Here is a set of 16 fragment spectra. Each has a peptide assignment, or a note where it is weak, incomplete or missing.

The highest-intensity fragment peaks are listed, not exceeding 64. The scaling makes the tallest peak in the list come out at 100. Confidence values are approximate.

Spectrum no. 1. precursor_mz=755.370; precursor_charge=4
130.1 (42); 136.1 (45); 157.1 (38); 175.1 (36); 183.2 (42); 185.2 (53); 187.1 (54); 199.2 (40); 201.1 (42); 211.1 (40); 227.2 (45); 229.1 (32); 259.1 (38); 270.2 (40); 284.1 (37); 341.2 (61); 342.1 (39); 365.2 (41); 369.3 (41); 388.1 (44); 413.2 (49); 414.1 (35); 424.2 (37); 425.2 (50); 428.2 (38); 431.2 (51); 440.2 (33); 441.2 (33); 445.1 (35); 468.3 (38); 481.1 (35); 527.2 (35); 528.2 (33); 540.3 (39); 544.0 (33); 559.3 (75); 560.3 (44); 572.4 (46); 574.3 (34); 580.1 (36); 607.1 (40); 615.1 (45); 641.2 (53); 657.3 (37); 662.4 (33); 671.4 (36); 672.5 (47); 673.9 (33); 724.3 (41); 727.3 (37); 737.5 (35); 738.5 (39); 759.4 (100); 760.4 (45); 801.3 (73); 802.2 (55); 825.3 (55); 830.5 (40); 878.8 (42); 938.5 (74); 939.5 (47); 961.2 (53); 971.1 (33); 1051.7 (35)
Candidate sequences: {"LPLTEAELALIAT[+79.9663]PPEDSDMASLQQQR via the M+1 peak": "very likely, 90%", "LPLTEAELALIATPPEDS[+79.9663]DMASLQQQR via the M+1 peak": "long shot, 5%"}
Localization is not certain.
Formula: C126H210N33O48PS
Neutral mass: 3017.451 Da (M+1 peak)
Peak assignments, taking the likeliest candidate: 157.1 = y1-H2O+, 175.1 = y1+, 183.2 = a2+, 211.1 = b2+, 413.2 = y3-H2O+, 425.2 = b4+, 431.2 = y3+, 559.3 = y4+, 672.5 = y5+, 759.4 = y6+, 760.4 = y6+ isotope, 801.3 = y14++, 830.5 = y7+, 938.5 = b9+, 939.5 = b9+ isotope, 1051.7 = b10+

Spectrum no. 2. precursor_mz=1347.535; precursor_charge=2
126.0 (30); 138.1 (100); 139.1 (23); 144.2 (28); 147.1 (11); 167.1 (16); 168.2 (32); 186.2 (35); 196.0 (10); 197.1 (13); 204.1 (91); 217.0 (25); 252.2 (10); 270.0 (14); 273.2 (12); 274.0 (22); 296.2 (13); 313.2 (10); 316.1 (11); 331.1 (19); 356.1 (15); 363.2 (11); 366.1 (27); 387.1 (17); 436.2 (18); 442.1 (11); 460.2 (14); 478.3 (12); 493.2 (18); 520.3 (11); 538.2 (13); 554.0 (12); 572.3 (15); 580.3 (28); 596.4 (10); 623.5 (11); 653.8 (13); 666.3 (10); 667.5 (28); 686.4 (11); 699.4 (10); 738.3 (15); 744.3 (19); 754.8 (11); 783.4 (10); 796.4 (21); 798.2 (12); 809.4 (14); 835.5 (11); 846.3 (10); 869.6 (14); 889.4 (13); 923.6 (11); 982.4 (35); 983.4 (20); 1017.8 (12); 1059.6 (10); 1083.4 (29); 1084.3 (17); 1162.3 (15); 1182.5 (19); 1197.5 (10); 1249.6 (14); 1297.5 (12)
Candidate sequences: {"SENESLS[+79.9663]PEESENVTGEESSGSMAK": "very likely, 85%", "SENESLSPEES[+79.9663]ENVTGEESSGSMAK": "long shot, 10%"}
Localization is not certain.
Formula: C102H165N28O53PS
Neutral mass: 2693.055 Da
Peak assignments, taking the likeliest candidate: 147.1 = y1+, 217.0 = b2+, 313.2 = b3-H2O+, 331.1 = b3+, 436.2 = y4+, 442.1 = b4-H2O+, 460.2 = b4+, 493.2 = y5+, 580.3 = y6+, 667.5 = y7+, 796.4 = y8+, 809.4 = b7-H2O+, 982.4 = y10+, 983.4 = y10+ isotope, 1017.8 = y19++, 1083.4 = y11+, 1182.5 = y12+ or b10+

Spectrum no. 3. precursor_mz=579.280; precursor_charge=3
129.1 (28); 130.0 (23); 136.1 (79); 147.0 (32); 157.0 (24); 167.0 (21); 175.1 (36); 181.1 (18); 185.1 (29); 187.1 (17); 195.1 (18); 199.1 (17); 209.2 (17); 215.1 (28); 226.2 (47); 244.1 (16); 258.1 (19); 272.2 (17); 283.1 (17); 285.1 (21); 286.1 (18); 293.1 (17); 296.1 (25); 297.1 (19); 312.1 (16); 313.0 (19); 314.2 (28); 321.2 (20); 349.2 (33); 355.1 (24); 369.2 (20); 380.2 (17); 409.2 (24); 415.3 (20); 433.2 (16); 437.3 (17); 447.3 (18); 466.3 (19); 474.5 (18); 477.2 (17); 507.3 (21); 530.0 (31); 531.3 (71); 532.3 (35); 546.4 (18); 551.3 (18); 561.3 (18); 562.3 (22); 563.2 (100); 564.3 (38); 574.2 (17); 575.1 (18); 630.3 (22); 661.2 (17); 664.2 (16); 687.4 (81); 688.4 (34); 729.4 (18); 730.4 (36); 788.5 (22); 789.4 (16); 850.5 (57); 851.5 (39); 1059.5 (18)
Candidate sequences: {"MT[+79.9663]PPPGPQYGVGSVLR": "near certain, 99%"}
Formula: C74H119N20O24PS
Neutral mass: 1734.818 Da
Peak assignments: 136.1 = imm(Y), 175.1 = y1+, 215.1 = b2-H3PO4+, 285.1 = a2+, 312.1 = b3-H3PO4+, 313.0 = b2+, 409.2 = b4-H3PO4+, 507.3 = b4+, 531.3 = y5+, 563.2 = b6-H3PO4+, 564.3 = b6-H3PO4+ isotope, 630.3 = y6+, 661.2 = b6+, 664.2 = y13++, 687.4 = y7+, 688.4 = y7+ isotope, 788.5 = b8-H3PO4+, 850.5 = y8+, 851.5 = y8+ isotope

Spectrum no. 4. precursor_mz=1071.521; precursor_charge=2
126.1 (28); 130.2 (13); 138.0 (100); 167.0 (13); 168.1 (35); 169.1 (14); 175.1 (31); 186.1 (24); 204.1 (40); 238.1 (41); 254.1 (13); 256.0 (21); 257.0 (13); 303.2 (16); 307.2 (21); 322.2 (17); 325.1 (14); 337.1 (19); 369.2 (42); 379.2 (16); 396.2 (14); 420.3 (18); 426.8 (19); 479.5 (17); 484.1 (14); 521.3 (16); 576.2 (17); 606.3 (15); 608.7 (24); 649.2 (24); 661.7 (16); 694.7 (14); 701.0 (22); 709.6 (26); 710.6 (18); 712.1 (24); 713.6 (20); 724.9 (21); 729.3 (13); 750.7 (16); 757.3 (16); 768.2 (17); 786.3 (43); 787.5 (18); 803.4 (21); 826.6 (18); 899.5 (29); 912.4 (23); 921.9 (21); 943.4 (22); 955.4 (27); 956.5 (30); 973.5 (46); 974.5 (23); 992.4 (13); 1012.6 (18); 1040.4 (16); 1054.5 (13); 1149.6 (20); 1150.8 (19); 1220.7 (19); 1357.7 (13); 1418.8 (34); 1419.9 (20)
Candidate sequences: {"TTS[+79.9663]PASVPTAHLIHQTTGSR": "toss-up, 40%", "T[+79.9663]TSPASVPTAHLIHQTTGSR": "long shot, 25%", "TTSPAS[+79.9663]VPTAHLIHQTTGSR": "long shot, 15%", "TT[+79.9663]SPASVPTAHLIHQTTGSR": "long shot, 15%"}
Localization is not certain.
Neutral mass: 2141.027 Da
Peak assignments, taking the likeliest candidate: 175.1 = y1+ or a2+, 369.2 = b4-H3PO4+, 420.3 = y4+, 521.3 = y5+, 649.2 = y6+, 786.3 = y7+, 787.5 = y7+ isotope, 803.4 = b8-H2O+, 899.5 = y8+, 1012.6 = y9+, 1149.6 = y10+, 1220.7 = y11+, 1418.8 = y13+, 1419.9 = y13+ isotope

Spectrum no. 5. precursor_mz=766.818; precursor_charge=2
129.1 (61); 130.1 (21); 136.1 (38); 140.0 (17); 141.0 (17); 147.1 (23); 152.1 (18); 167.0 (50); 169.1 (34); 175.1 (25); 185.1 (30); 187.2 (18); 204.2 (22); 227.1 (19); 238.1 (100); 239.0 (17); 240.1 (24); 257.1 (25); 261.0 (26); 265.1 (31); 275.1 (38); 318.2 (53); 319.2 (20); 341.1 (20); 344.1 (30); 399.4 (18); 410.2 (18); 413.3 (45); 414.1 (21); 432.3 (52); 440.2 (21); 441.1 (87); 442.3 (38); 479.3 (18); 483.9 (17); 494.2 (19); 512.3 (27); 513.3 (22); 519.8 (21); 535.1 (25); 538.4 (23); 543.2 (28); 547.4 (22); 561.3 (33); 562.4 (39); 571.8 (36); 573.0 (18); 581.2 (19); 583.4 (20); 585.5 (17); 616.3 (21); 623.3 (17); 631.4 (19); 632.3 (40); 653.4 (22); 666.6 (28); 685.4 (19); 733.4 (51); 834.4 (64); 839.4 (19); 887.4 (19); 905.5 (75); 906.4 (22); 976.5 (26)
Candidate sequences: {"EYS[+79.9663]PAATTAENGGGK": "near certain, 99%"}
Formula: C60H94N17O28P
Neutral mass: 1531.621 Da
Peak assignments: 129.1 = y1-H2O+, 136.1 = imm(Y), 147.1 = y1+, 187.2 = y2-NH3+, 204.2 = y2+, 265.1 = a2+, 275.1 = b2-H2O+, 318.2 = y4+, 432.3 = y5+, 561.3 = y6+, 571.8 = y13-H3PO4++, 632.3 = y7+, 733.4 = y8+, 834.4 = y9+, 887.4 = y10-H2O+, 905.5 = y10+, 906.4 = y10+ isotope, 976.5 = y11+

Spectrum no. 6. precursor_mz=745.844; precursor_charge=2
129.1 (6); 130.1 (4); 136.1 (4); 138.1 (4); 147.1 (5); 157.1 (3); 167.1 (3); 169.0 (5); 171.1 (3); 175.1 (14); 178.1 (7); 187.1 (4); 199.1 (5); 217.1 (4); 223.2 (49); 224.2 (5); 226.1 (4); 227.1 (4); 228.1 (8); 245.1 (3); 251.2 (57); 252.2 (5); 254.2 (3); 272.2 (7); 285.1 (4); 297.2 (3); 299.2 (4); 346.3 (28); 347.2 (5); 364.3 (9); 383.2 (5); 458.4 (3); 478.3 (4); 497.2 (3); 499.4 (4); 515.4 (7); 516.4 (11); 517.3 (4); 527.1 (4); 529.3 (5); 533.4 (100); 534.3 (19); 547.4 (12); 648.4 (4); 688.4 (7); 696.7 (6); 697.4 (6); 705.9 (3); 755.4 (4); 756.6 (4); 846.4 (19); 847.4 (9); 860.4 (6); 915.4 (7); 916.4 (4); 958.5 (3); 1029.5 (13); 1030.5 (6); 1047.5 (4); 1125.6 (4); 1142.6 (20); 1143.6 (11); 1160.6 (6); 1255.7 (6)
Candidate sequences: {"HLLNS[+79.9663]PTDPFNR": "near certain, 99%"}
Formula: C62H96N19O22P
Neutral mass: 1489.673 Da
Peak assignments: 157.1 = y1-H2O+, 175.1 = y1+, 223.2 = a2+, 251.2 = b2+, 272.2 = y2-NH3+, 346.3 = b3-H2O+, 364.3 = b3+, 478.3 = b4+, 516.4 = y4-NH3+, 517.3 = y4-NH3+ isotope, 533.4 = y4+, 534.3 = y4+ isotope, 547.4 = b5-H3PO4+, 648.4 = y5+, 846.4 = y7+, 847.4 = y7+ isotope, 860.4 = b8-H3PO4+, 915.4 = y8-H3PO4+, 916.4 = y8-H3PO4+ isotope, 958.5 = b8+, 1029.5 = y9-H3PO4+, 1030.5 = y9-H3PO4+ isotope, 1142.6 = y10-H3PO4+, 1143.6 = y10-H3PO4+ isotope, 1255.7 = y11-H3PO4+

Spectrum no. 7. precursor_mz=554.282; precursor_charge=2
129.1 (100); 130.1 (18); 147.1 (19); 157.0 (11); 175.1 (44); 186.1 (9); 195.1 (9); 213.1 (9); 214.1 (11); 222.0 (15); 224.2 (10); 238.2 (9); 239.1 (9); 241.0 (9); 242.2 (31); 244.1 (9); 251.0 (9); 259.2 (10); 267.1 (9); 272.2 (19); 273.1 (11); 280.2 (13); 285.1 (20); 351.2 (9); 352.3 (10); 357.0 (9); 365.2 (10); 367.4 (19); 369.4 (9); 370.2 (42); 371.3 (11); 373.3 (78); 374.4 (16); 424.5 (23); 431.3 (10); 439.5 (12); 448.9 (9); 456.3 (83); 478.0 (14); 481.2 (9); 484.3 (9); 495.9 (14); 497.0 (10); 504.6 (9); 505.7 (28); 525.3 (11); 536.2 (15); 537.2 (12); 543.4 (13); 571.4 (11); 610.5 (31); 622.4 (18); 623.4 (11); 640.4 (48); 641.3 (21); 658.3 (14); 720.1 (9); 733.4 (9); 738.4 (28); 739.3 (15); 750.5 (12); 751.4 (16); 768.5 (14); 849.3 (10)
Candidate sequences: {"LKQPST[+79.9663]PTR": "likely, 75%", "LKQPS[+79.9663]TPTR": "long shot, 20%"}
Localization is not certain.
Neutral mass: 1106.549 Da
Peak assignments, taking the likeliest candidate: 175.1 = y1+, 214.1 = a2+, 224.2 = b2-H2O+, 242.2 = b2+, 352.3 = b3-H2O+, 370.2 = b3+, 371.3 = b3+ isotope, 373.3 = y3+, 374.4 = y3+ isotope, 456.3 = y4-H3PO4+, 543.4 = y5-H3PO4+, 640.4 = y6-H3PO4+, 641.3 = y5+, 738.4 = y6+, 739.3 = y6+ isotope, 768.5 = y7-H3PO4+

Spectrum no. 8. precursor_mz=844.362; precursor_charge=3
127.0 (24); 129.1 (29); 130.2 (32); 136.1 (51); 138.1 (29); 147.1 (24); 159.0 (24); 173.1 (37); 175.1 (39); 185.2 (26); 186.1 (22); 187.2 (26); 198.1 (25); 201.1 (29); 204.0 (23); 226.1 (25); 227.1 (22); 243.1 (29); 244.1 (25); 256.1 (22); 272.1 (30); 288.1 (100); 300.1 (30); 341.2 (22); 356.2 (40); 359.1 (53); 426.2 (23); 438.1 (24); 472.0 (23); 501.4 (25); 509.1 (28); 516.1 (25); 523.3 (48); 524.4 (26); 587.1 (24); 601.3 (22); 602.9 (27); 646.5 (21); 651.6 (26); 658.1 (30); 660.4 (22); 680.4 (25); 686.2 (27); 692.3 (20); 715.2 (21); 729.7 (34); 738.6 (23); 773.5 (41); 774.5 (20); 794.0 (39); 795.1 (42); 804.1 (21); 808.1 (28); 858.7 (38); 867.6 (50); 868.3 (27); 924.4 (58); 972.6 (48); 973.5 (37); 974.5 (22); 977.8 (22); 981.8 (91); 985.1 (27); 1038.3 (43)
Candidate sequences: {"DGDALDLEES[+79.9663]SSSEHAERPPGPR": "toss-up, 45%", "DGDALDLEESS[+79.9663]SSEHAERPPGPR": "long shot, 30%", "DGDALDLEESSSS[+79.9663]EHAERPPGPR": "long shot, 10%", "DGDALDLEESSS[+79.9663]SEHAERPPGPR": "long shot, 10%"}
Localization is not certain.
Neutral mass: 2530.064 Da
Peak assignments, taking the likeliest candidate: 173.1 = b2+, 175.1 = y1+, 272.1 = y2+, 288.1 = b3+, 341.2 = b4-H2O+, 359.1 = b4+, 426.2 = y4+, 523.3 = y5+, 587.1 = b6+, 601.3 = b12-H3PO4++, 660.4 = y12++, 867.6 = y16-H3PO4++

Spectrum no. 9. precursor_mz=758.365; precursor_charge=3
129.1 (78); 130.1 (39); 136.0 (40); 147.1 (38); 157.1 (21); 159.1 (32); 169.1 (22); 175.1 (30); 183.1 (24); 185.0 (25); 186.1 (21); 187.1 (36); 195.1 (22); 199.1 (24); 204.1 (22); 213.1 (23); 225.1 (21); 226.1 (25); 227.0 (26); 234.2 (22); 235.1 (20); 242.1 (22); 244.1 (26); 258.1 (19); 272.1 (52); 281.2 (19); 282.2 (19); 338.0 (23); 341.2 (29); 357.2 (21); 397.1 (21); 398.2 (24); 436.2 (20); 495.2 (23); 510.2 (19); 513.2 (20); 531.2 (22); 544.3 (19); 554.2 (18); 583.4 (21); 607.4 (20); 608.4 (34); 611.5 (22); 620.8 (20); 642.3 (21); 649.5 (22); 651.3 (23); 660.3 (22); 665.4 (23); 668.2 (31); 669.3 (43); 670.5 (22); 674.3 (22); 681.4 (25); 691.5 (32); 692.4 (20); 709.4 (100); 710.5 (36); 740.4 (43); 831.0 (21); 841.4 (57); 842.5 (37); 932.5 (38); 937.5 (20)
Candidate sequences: {"LQRPLTPGSS[+79.9663]DSLTASANYSK": "toss-up, 40%", "LQRPLTPGS[+79.9663]SDSLTASANYSK": "long shot, 35%", "LQRPLTPGSSDS[+79.9663]LTASANYSK": "long shot, 15%"}
Localization is not certain.
Neutral mass: 2272.073 Da
Peak assignments, taking the likeliest candidate: 129.1 = y1-H2O+, 136.0 = imm(Y), 147.1 = y1+, 199.1 = y3++, 225.1 = b2-NH3+, 234.2 = y2+, 242.1 = b2+, 397.1 = y3+, 398.2 = b3+, 510.2 = b10-H3PO4++, 608.4 = b5+, 611.5 = b12-H3PO4++, 651.3 = y6-H2O+ or b12-H2O++, 660.3 = b12++, 668.2 = b13-H3PO4++, 669.3 = y6+, 709.4 = b6+, 710.5 = b6+ isotope, 740.4 = y7+, 841.4 = y8+, 842.5 = y8+ isotope, 937.5 = y9-NH3+

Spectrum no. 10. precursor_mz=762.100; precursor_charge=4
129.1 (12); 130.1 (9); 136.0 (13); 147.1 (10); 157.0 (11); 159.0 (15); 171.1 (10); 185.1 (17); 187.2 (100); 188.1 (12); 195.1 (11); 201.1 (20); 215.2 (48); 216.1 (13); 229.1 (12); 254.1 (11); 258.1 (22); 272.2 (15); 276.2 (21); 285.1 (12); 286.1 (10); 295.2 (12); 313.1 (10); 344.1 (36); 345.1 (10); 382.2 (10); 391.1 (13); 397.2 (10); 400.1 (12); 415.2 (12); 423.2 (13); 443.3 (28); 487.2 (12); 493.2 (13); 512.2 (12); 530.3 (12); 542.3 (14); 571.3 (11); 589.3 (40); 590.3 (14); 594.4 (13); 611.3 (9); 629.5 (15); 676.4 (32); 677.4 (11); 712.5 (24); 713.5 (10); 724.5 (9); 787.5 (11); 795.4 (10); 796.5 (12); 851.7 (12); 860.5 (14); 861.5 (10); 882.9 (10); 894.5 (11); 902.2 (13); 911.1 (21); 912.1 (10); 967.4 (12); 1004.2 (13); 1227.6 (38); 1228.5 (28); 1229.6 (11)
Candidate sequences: {"TLEVVSPSQSVTGSAGHT[+79.9663]PYYQSPTDEK": "likely, 70%", "TLEVVSPSQSVTGS[+79.9663]AGHTPYYQSPTDEK": "long shot, 25%"}
Localization is not certain.
Neutral mass: 3044.371 Da
Peak assignments, taking the likeliest candidate: 129.1 = y1-H2O+, 136.0 = imm(Y), 147.1 = y1+, 187.2 = a2+, 215.2 = b2+, 276.2 = y2+, 295.2 = y5++, 344.1 = b3+, 391.1 = y3+, 443.3 = b4+, 542.3 = b5+, 571.3 = y5-H2O+, 589.3 = y5+, 590.3 = y5+ isotope, 611.3 = b6-H2O+, 676.4 = y6+, 677.4 = y6+ isotope, 724.5 = y12-H3PO4++, 795.4 = b8-H2O+, 860.5 = y16-H3PO4++, 911.1 = y17-H3PO4++, 967.4 = y8+, 1004.2 = y19-H3PO4++, 1227.6 = y10+

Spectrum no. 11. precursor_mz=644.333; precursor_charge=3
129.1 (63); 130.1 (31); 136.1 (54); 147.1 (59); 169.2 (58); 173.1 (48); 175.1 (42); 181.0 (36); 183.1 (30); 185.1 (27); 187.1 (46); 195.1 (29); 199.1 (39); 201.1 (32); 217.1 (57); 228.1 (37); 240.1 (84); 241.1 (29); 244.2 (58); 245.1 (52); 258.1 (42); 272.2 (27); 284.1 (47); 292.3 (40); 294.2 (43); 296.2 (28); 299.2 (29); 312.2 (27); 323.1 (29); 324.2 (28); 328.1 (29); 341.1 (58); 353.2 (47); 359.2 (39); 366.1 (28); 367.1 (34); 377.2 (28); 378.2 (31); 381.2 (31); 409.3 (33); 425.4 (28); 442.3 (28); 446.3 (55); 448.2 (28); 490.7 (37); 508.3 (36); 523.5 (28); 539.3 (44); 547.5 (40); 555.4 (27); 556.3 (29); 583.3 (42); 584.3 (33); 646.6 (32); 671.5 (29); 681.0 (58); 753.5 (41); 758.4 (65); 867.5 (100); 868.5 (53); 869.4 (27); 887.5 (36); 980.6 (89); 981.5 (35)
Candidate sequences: not identified
Neutral mass: 1929.977 Da

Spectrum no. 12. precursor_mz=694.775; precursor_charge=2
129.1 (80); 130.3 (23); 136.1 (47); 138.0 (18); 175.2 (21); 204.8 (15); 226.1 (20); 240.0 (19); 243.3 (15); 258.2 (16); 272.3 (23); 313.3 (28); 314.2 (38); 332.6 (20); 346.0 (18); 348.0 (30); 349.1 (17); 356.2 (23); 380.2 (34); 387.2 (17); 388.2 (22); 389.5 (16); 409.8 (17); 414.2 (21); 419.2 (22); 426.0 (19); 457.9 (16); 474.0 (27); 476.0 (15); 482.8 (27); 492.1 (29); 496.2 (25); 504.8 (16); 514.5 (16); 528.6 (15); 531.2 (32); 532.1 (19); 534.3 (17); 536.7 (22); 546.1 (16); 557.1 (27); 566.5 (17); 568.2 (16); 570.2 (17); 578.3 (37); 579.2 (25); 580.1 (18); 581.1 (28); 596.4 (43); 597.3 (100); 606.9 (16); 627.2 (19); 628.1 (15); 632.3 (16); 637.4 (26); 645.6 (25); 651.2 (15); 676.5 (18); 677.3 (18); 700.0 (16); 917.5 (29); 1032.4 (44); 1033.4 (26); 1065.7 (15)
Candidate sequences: unassigned
Neutral mass: 1387.535 Da

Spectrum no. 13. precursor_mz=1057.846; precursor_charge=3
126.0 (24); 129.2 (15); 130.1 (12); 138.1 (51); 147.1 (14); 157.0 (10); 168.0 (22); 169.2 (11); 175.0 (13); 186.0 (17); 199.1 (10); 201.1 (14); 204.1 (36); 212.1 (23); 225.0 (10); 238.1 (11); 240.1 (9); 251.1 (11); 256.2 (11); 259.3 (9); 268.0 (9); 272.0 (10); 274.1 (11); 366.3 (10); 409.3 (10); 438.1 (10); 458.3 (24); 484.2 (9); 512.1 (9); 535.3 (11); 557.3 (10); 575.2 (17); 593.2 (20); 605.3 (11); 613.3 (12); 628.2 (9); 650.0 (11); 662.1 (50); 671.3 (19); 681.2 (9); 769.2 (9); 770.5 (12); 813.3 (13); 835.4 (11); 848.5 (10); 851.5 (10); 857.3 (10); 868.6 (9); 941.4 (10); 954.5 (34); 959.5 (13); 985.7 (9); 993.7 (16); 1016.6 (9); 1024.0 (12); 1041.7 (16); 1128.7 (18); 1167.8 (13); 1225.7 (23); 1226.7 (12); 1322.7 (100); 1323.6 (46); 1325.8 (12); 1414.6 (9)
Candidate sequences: {"GTPVHTPKES[+79.9663]PAGTPNPTPPSSPSVGGVPWR": "toss-up, 55%", "GTPVHTPKESPAGTPNPT[+79.9663]PPSSPSVGGVPWR": "long shot, 15%", "GTPVHTPKESPAGT[+79.9663]PNPTPPSSPSVGGVPWR": "long shot, 15%", "GTPVHT[+79.9663]PKESPAGTPNPTPPSSPSVGGVPWR": "long shot, 10%"}
Localization is not certain.
Neutral mass: 3170.516 Da
Peak assignments, taking the likeliest candidate: 175.0 = y1+, 238.1 = b3-H2O+, 256.2 = b3+, 458.3 = y3+, 557.3 = y4+, 593.2 = b6+ or b12-H3PO4++, 613.3 = y12++, 662.1 = y13++, 671.3 = y6+, 770.5 = y7+, 954.5 = y9+, 1016.6 = b10-H3PO4+, 1041.7 = y10+, 1128.7 = y11+, 1225.7 = y12+, 1226.7 = y12+ isotope, 1322.7 = y13+, 1323.6 = y13+ isotope

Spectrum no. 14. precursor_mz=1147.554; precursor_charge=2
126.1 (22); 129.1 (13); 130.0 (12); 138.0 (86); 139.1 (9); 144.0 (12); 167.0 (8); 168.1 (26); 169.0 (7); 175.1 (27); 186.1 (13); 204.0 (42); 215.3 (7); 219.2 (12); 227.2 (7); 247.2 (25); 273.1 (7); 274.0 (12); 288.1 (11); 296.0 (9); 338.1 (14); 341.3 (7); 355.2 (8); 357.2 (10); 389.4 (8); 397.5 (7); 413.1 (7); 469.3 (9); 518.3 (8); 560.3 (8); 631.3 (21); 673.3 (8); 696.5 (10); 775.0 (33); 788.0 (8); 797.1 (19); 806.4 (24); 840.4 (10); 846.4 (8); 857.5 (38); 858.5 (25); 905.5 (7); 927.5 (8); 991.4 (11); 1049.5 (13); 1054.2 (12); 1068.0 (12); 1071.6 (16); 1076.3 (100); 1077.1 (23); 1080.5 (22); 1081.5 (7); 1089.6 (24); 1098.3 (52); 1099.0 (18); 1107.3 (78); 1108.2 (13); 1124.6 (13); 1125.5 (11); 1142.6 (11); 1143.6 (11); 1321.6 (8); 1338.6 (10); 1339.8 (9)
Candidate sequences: not identified
Neutral mass: 2293.093 Da

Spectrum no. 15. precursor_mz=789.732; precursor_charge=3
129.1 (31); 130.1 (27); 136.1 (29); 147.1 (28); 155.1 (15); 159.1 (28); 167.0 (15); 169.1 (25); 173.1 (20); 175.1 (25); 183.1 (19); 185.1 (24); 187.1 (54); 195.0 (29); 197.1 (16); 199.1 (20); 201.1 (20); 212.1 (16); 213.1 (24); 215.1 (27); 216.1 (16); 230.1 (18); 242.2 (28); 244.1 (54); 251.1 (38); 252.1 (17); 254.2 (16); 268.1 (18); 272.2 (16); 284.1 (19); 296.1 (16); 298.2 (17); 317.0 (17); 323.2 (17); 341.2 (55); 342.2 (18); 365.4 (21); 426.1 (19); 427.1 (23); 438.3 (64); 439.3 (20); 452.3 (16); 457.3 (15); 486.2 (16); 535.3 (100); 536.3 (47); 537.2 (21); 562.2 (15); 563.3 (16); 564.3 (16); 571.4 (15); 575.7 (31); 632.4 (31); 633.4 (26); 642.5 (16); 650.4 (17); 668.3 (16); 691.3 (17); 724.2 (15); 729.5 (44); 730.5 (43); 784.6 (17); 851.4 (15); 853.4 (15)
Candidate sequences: unknown
Neutral mass: 2366.174 Da

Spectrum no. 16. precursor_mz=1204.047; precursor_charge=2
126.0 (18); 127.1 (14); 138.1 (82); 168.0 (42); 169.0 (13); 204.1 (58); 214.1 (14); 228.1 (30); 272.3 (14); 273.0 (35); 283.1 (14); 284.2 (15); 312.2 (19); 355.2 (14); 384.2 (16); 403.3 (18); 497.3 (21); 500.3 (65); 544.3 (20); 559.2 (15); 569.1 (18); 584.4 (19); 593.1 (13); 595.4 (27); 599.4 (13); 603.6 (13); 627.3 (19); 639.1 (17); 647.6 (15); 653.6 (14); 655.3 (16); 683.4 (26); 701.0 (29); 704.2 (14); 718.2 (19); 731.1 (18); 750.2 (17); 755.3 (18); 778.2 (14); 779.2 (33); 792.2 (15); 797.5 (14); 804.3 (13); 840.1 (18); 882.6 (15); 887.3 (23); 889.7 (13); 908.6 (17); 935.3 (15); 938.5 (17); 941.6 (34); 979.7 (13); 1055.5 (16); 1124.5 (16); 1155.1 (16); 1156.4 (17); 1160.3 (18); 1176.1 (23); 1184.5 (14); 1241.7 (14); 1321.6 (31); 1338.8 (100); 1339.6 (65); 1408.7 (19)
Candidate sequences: not identified
Neutral mass: 2406.079 Da

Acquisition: Organism: Mus musculus. The mass spectrometer was Orbitrap Fusion Lumos. Fragment m/z values are accurate only to about 0.5.